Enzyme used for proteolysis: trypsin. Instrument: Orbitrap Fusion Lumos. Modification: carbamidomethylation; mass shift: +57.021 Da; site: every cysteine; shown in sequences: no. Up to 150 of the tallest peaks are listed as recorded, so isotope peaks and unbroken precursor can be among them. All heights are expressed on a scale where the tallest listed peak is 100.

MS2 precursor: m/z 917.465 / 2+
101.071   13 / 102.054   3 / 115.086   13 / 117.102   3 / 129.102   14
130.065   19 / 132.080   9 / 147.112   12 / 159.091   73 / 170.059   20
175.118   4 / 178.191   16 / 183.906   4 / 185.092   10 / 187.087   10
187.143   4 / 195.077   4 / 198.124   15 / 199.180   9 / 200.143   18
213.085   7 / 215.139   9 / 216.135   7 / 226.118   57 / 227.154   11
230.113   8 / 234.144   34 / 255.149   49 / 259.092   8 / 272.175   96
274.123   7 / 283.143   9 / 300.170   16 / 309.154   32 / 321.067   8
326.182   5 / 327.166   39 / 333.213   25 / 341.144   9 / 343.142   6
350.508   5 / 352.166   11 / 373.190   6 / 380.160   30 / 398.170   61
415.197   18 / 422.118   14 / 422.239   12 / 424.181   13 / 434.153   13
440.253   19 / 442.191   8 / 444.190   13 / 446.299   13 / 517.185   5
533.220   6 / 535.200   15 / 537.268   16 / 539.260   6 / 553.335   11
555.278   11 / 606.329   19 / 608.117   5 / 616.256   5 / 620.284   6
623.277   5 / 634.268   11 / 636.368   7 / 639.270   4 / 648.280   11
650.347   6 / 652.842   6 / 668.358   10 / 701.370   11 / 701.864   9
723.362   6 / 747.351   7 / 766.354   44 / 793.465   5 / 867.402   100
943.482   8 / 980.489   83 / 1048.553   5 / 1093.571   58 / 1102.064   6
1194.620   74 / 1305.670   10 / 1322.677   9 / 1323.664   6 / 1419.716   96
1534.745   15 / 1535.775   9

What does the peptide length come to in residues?
15 residues in total.

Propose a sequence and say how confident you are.
WLDPQTLLTCCLVSK 99%

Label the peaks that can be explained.
ion	m/z
imm Q	101.071
y_1-H2O	129.102
y_1	147.112
imm W	159.091
DP-CO internal	185.092
TL-CO internal	187.143
PQ-CO internal	198.124
DP internal	213.085
TL internal	215.139
y_2-H2O	216.135
PQ internal	226.118
QT internal	230.113
y_2	234.144
a_2	272.175
CL internal	274.123
b_2	300.170
PQT-H2O internal	309.154
CC internal	321.067
PQT internal	327.166
y_3	333.213
DPQ internal	341.144
CLV internal	373.190
b_3	415.197
TCC internal	422.118
CCL internal	434.153
DPQT internal	442.191
y_4	446.299
CCLV internal	533.220
LTCC internal	535.200
PQTLL internal	553.335
y_5	606.329
b_5-NH3	623.277
y_11-H2O²⁺	652.842
y_12-H2O²⁺	701.370
y_6	766.354
y_7	867.402
y_8	980.489
y_9	1093.571
y_10	1194.620
y_11	1322.677
y_12	1419.716
y_13	1534.745

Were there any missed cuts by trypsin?
It has none.